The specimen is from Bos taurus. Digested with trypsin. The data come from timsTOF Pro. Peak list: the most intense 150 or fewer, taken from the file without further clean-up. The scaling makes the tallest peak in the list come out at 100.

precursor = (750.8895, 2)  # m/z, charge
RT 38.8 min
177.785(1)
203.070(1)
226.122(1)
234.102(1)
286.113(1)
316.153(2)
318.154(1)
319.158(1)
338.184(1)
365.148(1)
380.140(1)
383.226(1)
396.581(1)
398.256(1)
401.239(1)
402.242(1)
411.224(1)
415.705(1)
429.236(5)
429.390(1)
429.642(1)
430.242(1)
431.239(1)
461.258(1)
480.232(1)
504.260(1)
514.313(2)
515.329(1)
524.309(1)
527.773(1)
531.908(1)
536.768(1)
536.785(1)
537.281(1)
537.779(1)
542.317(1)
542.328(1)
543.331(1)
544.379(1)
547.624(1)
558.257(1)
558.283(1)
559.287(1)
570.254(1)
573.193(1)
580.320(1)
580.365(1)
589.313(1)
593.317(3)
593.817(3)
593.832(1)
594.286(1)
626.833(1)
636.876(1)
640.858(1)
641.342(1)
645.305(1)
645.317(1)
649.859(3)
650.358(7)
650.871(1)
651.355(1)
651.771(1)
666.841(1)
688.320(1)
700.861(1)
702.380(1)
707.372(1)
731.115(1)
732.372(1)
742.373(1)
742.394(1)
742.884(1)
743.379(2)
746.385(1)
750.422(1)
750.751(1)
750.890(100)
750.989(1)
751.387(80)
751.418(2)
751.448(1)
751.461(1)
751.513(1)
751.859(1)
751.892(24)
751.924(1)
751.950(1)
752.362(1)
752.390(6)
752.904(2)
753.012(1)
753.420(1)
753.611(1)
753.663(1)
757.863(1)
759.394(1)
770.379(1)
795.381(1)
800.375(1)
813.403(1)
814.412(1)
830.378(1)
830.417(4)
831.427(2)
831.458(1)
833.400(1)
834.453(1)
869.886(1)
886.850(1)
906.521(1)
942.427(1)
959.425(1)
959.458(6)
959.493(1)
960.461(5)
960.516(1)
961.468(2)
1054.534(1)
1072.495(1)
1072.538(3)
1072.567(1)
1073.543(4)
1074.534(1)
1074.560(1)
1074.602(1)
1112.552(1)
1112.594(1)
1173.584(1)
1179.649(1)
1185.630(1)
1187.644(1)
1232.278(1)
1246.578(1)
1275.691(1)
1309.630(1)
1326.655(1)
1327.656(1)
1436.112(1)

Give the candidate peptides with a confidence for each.
SDLLLESYNKYR
Probability correct: 0.99

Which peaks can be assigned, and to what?
y2 338.184
y4 580.320
y5 743.379
y6 830.417
y6^2 415.705
y7 959.458
y7^2 480.232
y8 1072.538
y8^2 536.768
y9 1185.630
y9^2 593.317
y10^2 649.859
y11^2 707.372
b2 203.070
b3 316.153
b4 429.236
b5 542.317
b11 1326.655
y6-17 813.403
y7-17 942.427
y8-18 1054.534
y8-18^2 527.773
y10-18^2 640.858
y10-17^2 641.342
b4-18 411.224
b5-18 524.309
b11-17 1309.630
a4 401.239
precursor-17^2 742.373
precursor^2 750.890
internal-SYN 365.148
a4+i 402.242
b4+i 430.242
y9^2+i 593.817
precursor^2+i 751.387
y6-17+i 814.412
y6+i 831.427
y7+i 960.461
y7+2i 961.468
b11+i 1327.656

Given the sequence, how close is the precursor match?
That is an error of +1.6 ppm, since the calculated m/z is 750.8883.

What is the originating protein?
Myosin-9 (MYH9, F1MQ37), residues 290 to 301.

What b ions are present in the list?
b2, b3, b4, b5 and b11.

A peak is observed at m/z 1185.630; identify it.
The annotation at m/z 1185.630 is y9, which stands for the last 9 residues (LLESYNKYR), charge 1+.